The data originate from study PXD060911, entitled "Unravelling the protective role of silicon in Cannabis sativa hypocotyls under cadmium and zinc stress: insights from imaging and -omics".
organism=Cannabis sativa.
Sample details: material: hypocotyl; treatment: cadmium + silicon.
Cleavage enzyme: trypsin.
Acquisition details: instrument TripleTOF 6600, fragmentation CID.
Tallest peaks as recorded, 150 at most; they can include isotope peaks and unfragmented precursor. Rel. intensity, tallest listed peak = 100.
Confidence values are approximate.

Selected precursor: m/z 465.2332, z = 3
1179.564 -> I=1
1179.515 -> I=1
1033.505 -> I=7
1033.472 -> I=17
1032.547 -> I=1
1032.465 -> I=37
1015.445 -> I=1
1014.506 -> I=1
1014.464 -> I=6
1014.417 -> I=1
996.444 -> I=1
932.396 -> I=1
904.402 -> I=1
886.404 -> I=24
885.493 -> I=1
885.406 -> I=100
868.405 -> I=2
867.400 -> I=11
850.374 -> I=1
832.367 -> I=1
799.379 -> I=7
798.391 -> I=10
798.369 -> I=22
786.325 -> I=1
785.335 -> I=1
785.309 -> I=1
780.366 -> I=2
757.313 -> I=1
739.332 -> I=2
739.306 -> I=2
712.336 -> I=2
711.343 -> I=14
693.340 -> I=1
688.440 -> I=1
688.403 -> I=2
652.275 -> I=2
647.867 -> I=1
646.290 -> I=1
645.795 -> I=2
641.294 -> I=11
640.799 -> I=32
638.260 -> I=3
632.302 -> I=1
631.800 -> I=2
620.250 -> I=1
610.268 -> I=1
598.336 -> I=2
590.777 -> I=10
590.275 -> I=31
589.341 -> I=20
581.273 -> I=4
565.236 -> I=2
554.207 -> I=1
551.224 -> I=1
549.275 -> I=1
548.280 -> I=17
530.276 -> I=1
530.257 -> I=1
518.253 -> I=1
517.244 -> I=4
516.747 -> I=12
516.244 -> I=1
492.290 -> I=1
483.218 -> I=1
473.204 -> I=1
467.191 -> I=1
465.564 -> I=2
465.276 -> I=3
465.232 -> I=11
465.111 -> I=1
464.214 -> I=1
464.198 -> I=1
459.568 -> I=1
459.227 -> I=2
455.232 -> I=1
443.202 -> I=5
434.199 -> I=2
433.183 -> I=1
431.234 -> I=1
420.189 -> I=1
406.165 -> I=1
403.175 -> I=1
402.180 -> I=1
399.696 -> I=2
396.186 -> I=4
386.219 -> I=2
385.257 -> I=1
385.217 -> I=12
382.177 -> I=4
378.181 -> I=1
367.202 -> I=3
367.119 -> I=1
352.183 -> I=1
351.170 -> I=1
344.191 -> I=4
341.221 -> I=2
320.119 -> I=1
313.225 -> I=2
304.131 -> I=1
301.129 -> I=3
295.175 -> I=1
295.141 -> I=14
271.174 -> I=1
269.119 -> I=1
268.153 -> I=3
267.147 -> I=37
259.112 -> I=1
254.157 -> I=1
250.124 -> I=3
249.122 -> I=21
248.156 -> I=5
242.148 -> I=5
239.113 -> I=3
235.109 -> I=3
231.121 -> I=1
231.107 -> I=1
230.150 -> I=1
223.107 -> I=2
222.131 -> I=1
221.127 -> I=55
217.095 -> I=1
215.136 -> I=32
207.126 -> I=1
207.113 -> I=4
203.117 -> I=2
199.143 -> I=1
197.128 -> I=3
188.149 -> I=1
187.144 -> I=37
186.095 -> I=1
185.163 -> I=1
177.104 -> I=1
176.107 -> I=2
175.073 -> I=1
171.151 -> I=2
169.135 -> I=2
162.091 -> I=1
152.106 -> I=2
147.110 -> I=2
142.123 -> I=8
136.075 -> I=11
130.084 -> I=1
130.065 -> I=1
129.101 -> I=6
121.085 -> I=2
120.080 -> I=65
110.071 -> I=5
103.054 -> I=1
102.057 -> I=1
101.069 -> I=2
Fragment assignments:
| m/z | ion |
|---|---|
| 147.110 | y1 +K |
| 248.156 | y2 +T |
| 385.217 | y3 +H |
| 548.280 | y4 +Y |
| 711.343 | y5 +Y |
| 798.369 | y6 +S |
| 399.696 | y6^2 |
| 885.406 | y7 +S |
| 443.202 | y7^2 |
| 1032.465 | y8 +F |
| 516.747 | y8^2 |
| 590.275 | y9^2 +F |
| 640.799 | y10^2 +T |
| 215.136 | b2 +IT |
| 129.101 | y1-18 |
| 130.084 | y1-17 |
| 230.150 | y2-18 |
| 367.202 | y3-18 |
| 530.276 | y4-18 |
| 693.340 | y5-18 |
| 780.366 | y6-18 |
| 867.400 | y7-18 |
| 434.199 | y7-18^2 |
| 1014.464 | y8-18 |
| 1015.445 | y8-17 |
| 581.273 | y9-18^2 |
| 631.800 | y10-18^2 |
| 197.128 | b2-18 |
| 344.191 | b3-18 |
| 187.144 | a2 |
| 459.227 | precursor-18^3 |
| 465.232 | precursor^3 |
| 221.127 | int. TF-28 |
| 239.113 | int. HT |
| 249.122 | int. TF |
| 267.147 | int. FF-28 |
| 295.141 | int. FF |
| 301.129 | int. YH |
| 483.218 | int. TFFS |
| 551.224 | int. SYYH |
| 565.236 | int. YYHT |
| 110.071 | imm. H |
| 120.080 | imm. F |
| 136.075 | imm. Y |
| 188.149 | a2 isotope |
| 222.131 | int. TF-28 isotope |
| 250.124 | int. TF isotope |
| 268.153 | int. FF-28 isotope |
| 386.219 | y3 isotope |
| 465.564 | precursor^3 isotope |
| 517.244 | y8^2 isotope |
| 590.777 | y9^2 isotope |
| 632.302 | y10-18^2 isotope |
| 799.379 | y6 isotope |
| 868.405 | y7-18 isotope |
| 886.404 | y7 isotope |
| 1033.472 | y8 isotope |
Putative peptide: ITFFSSYYHTK - high, 99%
Mods: none; Calculated mass: 1392.6714 Da; Mass error: +4.6 ppm; Bond coverage: 10 of 10; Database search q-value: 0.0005; Neutral mass: 1392.678 Da